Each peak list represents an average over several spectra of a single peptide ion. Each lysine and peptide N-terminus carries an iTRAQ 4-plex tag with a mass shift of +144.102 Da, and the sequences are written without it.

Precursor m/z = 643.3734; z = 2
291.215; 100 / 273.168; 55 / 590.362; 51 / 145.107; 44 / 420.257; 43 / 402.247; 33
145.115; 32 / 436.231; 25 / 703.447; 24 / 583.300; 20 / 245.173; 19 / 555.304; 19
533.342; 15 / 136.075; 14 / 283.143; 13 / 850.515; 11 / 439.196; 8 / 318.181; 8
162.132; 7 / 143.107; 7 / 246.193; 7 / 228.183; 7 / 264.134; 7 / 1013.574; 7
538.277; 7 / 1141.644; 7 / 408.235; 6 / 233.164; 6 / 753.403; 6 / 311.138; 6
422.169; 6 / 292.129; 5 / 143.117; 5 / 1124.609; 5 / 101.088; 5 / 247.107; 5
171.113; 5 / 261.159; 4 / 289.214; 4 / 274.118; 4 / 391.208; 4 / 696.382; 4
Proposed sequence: QYFLGLEK
Posterior probability: 99%
Chemical formula: C56[13C]6H96N12[15N]2O15
Theoretical neutral mass: 1284.7322 Da
Protein's organism: Arabidopsis thaliana
Order taken from the database: none
Matched peaks: imm Y (136.075), LG-CO internal (143.117), intact tag (145.107), LG internal (171.113), FL-CO internal (233.164), a1 (245.173), FL internal (261.159), b1 (273.168), YF-CO internal (283.143), y1 (291.215), YF internal (311.138), FLG internal (318.181), y2-H2O (402.247), a2 (408.235), y2 (420.257), b2 (436.231), y3 (533.342), a3 (555.304), b3 (583.300), y4 (590.362), b4 (696.382), y5 (703.447), b5 (753.403), y6 (850.515), y7 (1013.574)

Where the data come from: This one is from Arabidopsis thaliana. Precursors were fragmented using HCD.